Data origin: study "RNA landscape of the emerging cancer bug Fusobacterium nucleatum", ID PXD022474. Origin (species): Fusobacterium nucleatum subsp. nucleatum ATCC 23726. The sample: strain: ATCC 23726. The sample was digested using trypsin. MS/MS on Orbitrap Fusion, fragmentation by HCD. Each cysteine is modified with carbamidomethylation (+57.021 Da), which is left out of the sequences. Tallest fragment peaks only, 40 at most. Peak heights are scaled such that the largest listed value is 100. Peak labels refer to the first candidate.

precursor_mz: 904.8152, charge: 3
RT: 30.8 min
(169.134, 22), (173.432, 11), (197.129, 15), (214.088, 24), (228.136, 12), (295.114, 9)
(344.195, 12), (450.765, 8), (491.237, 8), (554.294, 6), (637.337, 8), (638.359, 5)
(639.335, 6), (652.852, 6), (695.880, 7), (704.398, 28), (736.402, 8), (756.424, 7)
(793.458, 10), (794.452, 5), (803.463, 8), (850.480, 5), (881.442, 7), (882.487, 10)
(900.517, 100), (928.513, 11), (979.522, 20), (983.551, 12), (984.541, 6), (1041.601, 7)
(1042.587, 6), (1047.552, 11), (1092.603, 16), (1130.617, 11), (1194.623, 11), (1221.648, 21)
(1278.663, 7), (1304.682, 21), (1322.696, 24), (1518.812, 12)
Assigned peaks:
704.398 → y7
803.463 → y8 +V
900.517 → y9 +P
450.765 → y9^2
1047.552 → y10 +M[+15.9949]
1194.623 → y11 +F
695.880 → y13^2 +PV
228.136 → b3 +AGV
793.458 → b8
850.480 → b9 +G
979.522 → b10 +E
1092.603 → b11 +I
1221.648 → b12 +E
1322.696 → b13 +T
1518.812 → b15 +PV
983.551 → y10-CH4SO
1130.617 → y11-CH4SO
1304.682 → b13-H2O
652.852 → b13-H2O^2
169.134 → int(PV-CO)
197.129 → int(PV)
295.114 → int(FM[+15.9949])
344.195 → int(PVF)
554.294 → int(PVGTQA)
Match: AGVITTLHGEIETPVFM[+15.9949]PVGTQATVK
How sure: 90%
PTMs: oxidation on M17 | Elemental formula: C121H198N30O38S | Theoretical neutral mass: 2711.4204 Da | Source protein: Queuine tRNA-ribosyltransferase (tgt, Q8RDN0) | Taxon: Fusobacterium nucleatum | Stretches of unproven order: A1-V3, I4-H8, P14-V15, G20-K26